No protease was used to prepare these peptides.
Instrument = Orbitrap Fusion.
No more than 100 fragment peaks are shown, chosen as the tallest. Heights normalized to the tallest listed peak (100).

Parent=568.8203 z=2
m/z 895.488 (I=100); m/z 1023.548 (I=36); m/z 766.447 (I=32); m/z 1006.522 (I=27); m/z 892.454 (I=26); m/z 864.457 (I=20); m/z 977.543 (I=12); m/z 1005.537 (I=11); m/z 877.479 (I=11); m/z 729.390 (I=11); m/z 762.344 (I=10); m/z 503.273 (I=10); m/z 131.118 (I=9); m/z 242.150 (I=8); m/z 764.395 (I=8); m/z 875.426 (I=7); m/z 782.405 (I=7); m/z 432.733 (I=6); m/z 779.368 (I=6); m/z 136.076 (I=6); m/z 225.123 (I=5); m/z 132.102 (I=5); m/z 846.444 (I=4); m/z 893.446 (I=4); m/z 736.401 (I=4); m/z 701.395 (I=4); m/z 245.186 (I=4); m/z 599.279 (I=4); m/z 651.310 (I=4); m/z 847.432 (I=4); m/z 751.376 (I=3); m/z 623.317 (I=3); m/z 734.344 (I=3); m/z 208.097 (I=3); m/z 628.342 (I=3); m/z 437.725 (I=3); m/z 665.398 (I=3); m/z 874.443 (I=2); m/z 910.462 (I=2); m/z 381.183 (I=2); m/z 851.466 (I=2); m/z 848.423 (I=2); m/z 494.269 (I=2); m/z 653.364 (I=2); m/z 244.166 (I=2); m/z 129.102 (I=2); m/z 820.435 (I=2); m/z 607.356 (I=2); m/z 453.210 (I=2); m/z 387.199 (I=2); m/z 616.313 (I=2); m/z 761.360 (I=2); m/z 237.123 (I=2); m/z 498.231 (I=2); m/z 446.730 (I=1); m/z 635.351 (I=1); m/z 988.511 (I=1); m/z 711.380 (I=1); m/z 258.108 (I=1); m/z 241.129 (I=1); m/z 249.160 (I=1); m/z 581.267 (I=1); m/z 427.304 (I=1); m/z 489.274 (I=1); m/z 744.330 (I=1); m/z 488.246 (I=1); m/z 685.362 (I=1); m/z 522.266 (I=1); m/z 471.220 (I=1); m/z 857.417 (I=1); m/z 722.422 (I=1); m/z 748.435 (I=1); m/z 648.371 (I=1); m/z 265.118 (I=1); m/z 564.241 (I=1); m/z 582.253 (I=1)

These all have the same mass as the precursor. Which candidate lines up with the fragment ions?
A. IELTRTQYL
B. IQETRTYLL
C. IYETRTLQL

Candidate B.

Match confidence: 99%
Fragment annotation: y1 (132.102); immonium Y (136.076); b2-NH3 (225.123); int. TY-CO (237.123); b2 (242.150); y2 (245.186); int. QE (258.108); int. TY (265.118); int. ETR (387.199); b7-H2O 2+ (437.725); b7 2+ (446.730); int. ETRT (488.246); b8-H2O 2+ (494.269); b8 2+ (503.273); int. TRTY (522.266); b5 (628.342); y5-NH3 (648.371); y5 (665.398); a6 (701.395); b6-H2O (711.380); b6 (729.390); y6-H2O (748.435); y6 (766.447); a7 (864.457); b7-H2O (874.443); b7-NH3 (875.426); y7-H2O (877.479); b7 (892.454); y7 (895.488); a8 (977.543); b8-NH3 (988.511); b8 (1005.537); y8-NH3 (1006.522); y8 (1023.548)